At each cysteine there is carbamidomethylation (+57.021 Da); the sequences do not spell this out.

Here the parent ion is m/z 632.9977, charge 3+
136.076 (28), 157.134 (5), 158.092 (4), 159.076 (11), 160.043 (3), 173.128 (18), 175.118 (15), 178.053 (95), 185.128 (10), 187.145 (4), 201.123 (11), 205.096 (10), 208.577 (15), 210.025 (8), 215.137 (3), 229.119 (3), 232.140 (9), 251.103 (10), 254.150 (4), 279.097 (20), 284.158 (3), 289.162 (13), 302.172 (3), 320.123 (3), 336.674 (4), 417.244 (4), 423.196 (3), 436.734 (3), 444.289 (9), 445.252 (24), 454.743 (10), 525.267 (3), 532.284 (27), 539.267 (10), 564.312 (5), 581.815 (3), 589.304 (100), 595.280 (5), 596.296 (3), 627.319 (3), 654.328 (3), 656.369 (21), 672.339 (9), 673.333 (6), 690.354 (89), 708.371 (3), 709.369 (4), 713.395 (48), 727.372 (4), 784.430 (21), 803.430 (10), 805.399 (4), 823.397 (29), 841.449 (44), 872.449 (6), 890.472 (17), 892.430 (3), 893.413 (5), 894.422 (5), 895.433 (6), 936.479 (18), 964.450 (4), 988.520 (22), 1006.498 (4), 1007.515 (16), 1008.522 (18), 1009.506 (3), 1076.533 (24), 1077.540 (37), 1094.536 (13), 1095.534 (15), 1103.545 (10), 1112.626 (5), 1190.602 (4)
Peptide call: LASEHGIDLASLTGSGVGGR - 0.99
Monoisotopic mass: 1895.9701 Da
Intensity explained: 53%
Protein: Dihydrolipoamide acetyltransferase component of pyruvate dehydrogenase complex (RAM_11045, A0A9R0NU52)
Protein positions: 288-307
Neutral mass: 1895.971 Da
Order not fixed by the main ion series: L1-A2, S3-G6, G16-V17
Marked peaks: 157.134 a2, 158.092 y1-NH3, 159.076 internal AS, 173.128 internal SL-CO, 175.118 y1, 185.128 b2, 187.145 internal LT-CO, 201.123 internal SL, 215.137 internal LT, 229.119 internal ID, 232.140 y2, 254.150 b3-H2O, 284.158 internal SLT-H2O, 289.162 y3, 302.172 internal SLT, 336.674 y8-H2O++, 423.196 internal HGID, 436.734 y10-H2O++, 445.252 y5, 532.284 y6, 589.304 y7, 595.280 b6, 627.319 parent-NH3+++, 672.339 y8-H2O, 673.333 y8-NH3, 690.354 y8, 708.371 b7, 803.430 y9, 823.397 b8, 872.449 y10-H2O, 890.472 y10, 936.479 b9, 1007.515 b10, 1008.522 b10 M+1, 1076.533 b11-H2O, 1094.536 b11, 1095.534 b11 M+1

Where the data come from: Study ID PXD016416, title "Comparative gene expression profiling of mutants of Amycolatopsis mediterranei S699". Sample: Amycolatopsis mediterranei S699. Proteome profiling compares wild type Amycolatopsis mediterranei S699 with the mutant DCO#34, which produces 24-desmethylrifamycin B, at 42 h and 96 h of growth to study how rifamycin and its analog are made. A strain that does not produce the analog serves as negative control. Sample details: material: cells. The proteins had been digested by trypsin. Instrument: Q Exactive.